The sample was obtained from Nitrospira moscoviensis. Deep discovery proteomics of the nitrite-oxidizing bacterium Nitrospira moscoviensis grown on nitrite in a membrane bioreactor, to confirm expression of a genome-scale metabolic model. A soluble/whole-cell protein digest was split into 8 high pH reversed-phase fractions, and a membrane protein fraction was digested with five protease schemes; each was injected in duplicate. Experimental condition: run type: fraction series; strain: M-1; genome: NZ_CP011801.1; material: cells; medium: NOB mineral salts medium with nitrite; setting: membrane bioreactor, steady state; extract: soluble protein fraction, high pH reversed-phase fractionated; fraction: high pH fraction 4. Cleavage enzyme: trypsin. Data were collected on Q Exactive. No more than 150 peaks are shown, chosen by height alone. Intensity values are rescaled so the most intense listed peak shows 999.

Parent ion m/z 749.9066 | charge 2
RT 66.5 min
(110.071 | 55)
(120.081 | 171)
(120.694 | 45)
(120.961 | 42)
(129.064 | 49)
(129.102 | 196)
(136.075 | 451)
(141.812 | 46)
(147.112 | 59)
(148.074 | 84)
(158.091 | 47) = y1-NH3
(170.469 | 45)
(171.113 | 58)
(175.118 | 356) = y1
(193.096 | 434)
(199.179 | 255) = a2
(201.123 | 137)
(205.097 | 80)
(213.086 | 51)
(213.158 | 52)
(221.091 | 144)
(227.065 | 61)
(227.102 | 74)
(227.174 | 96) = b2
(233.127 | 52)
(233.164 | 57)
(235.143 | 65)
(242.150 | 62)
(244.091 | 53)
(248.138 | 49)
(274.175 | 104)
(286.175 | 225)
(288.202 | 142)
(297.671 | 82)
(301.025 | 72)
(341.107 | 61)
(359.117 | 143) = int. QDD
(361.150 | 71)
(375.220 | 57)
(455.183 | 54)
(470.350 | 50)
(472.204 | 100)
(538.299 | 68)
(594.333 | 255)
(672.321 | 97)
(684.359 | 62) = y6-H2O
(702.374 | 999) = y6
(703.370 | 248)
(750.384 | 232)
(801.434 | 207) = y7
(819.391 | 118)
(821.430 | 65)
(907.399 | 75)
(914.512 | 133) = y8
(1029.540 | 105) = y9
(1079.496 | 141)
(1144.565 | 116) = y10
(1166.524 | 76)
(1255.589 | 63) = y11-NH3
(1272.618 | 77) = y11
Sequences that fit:
1. LIQDDLVPSTLER - almost certain
Molecular formula: C65H111N17O23; Precursor error: -3.5 ppm; Cleavages seen: 7 of 12; Source protein: Uncharacterized protein (NITMOv2_0261, A0A0K2G6Z1); Location: 32-44; Measured neutral mass: 1497.799 Da